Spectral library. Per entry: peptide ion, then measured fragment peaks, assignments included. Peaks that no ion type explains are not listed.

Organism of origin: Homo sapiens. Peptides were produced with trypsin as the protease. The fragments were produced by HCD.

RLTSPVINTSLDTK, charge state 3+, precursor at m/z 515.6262
[112.088, 7] <immonium R-NH3>
[116.071, 8] <y2-NH3++>
[129.102, 100] <y1-H2O>
[130.086, 14] <y1-NH3>
[147.113, 20] <y1>
[248.161, 25] <y2>
[363.187, 10] <y3>
[430.278, 18] <a4>
[440.261, 22] <b4-H2O>
[458.272, 55] <b4>
[476.270, 5] <y4>
[563.304, 12] <y5>
[626.399, 62] <a6>
[654.393, 52] <b6>
[739.483, 10] <a7>
[767.475, 6] <b7>
[778.393, 11] <y7>
Assignment confidence: 0.99